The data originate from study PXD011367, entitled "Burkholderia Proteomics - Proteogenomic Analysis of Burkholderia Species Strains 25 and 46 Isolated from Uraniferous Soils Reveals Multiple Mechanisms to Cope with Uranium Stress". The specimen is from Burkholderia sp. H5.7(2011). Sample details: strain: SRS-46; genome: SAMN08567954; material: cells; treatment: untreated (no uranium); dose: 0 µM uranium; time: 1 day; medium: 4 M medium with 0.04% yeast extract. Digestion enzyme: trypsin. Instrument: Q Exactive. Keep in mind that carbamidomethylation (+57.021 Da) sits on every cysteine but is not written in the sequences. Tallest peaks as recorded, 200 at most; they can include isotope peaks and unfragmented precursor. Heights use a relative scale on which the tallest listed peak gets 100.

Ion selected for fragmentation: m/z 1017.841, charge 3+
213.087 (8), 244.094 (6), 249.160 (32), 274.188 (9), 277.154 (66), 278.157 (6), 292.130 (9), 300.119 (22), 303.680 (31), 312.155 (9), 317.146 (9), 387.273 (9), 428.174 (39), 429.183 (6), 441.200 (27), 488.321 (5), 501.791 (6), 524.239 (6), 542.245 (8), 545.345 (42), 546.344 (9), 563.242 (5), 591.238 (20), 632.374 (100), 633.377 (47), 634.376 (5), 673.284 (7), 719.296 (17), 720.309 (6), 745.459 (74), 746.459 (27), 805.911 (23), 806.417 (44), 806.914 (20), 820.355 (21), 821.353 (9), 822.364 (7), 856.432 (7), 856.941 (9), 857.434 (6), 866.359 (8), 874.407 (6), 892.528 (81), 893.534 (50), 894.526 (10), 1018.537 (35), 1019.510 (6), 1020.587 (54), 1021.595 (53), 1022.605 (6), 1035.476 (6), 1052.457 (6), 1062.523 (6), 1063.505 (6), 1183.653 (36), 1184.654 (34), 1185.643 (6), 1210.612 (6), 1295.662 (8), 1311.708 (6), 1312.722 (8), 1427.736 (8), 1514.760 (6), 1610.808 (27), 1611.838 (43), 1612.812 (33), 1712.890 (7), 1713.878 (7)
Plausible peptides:
* YLLPDVETMFMTPSDQYQFISGTIVR, 99%
Modifications: none
Calculated monoisotopic mass: 3050.4769 Da
Share of listed intensity explained: 71%
Order not fixed by the main ion series: Y1-L2, L3-M9, F10-M11, P13-D15, V25-R26
Marked peaks:
274.19  y2
387.27  y3
488.32  y4
545.35  y5
632.37  y6
745.46  y7
892.53  y8
1020.59  y9
1183.65  y10
1311.71  y11
1610.81  y14
805.91  y14 2+
856.43  y15 2+
277.15  b2
1062.52  b9
501.79  y9-H2O 2+
249.16  a2
213.09  internal PD
244.09  internal DQ
292.13  internal QY
300.12  internal PSD
312.16  internal PDV
441.20  internal PDVE
542.25  internal PDVET
673.28  internal PDVETM
278.16  b2 13C
546.34  y5 13C
633.38  y6 13C
634.38  y6 13C2
746.46  y7 13C
806.42  y14 2+ 13C
806.91  y14 2+ 13C2
893.53  y8 13C
1021.60  y9 13C
1022.61  y9 13C2
1184.65  y10 13C
1312.72  y11 13C